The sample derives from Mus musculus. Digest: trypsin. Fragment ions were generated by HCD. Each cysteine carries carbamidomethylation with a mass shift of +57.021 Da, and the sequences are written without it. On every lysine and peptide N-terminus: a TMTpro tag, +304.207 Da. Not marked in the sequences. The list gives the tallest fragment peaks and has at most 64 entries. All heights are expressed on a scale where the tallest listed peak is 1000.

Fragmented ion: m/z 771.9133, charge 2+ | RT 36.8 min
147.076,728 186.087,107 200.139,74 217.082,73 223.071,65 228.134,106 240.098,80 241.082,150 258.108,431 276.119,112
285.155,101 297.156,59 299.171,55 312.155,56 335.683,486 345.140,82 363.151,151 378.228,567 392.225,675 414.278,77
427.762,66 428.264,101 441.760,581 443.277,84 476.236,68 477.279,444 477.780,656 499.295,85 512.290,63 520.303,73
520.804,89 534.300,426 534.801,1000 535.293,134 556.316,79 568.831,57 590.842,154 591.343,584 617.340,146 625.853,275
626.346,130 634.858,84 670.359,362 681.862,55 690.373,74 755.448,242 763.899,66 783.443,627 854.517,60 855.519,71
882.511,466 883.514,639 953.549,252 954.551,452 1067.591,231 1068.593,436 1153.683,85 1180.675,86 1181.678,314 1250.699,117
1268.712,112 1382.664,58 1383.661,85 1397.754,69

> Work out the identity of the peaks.
147.076,y1 +Q
276.119,y2 +E
363.151,y3 +S
476.236,y4 +L
499.295,b2 +HG
556.316,b3 +G
670.359,b5 +GG
783.443,b6 +I
392.225,b6^2+
882.511,b7 +V
441.760,b7^2+
953.549,b8 +A
477.279,b8^2+
1067.591,b9 +N
534.300,b9^2+
1180.675,b10 +L
590.842,b10^2+
258.108,y2-H2O
345.140,y3-H2O
414.278,a1
755.448,a6
854.517,a7
186.087,AN internal
200.139,NL-CO internal
217.082,SE internal
228.134,NL internal
285.155,VAN internal
299.171,ANL internal

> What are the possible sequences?
HGGGGIVANLSEQ
Confidence: very high, 99%

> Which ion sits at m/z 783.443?
The m/z 783.443 peak is b6, meaning the first 6 residues (HGGGGI), charge 1+.